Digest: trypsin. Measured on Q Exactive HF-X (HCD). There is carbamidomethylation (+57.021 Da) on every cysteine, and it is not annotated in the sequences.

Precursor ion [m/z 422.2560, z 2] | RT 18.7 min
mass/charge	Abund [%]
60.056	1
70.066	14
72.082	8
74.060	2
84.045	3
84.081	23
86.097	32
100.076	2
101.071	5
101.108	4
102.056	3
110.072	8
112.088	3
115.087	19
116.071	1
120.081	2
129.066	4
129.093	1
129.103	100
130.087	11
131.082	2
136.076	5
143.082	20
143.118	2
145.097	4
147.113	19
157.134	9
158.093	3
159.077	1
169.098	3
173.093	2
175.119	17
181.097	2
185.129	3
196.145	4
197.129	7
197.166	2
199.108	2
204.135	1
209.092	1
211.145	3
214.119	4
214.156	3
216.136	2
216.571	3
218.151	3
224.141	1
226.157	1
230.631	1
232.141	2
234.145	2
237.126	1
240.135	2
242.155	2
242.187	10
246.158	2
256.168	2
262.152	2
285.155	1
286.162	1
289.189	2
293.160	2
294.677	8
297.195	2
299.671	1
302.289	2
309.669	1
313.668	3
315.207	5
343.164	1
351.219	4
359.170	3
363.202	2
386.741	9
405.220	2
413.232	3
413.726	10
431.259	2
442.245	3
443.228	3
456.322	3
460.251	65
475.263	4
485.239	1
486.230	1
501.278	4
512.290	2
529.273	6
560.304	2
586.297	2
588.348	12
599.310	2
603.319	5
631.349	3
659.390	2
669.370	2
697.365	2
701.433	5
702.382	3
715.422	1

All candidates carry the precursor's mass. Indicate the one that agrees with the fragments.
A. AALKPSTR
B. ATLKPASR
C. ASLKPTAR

Selected: A, AALKPSTR. Matched b and y fragment ions: 11 for A, 5 for B and 4 for C.

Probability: 98%
Peak assignments:
immonium P 70.066
immonium T 74.060
immonium K-NH3 84.081
immonium L/I 86.097
immonium K 101.108
immonium R-NH3 112.088
a2 115.087
b2 143.082
y1-NH3 158.093
y1 175.119
y4^2+ 230.631
b3 256.168
y5-NH3^2+ 286.162
y5^2+ 294.677
y6^2+ 351.219
y3 363.202
y7^2+ 386.741
y4-H2O 442.245
y4-NH3 443.228
y4 460.251
y5 588.348
y6 701.433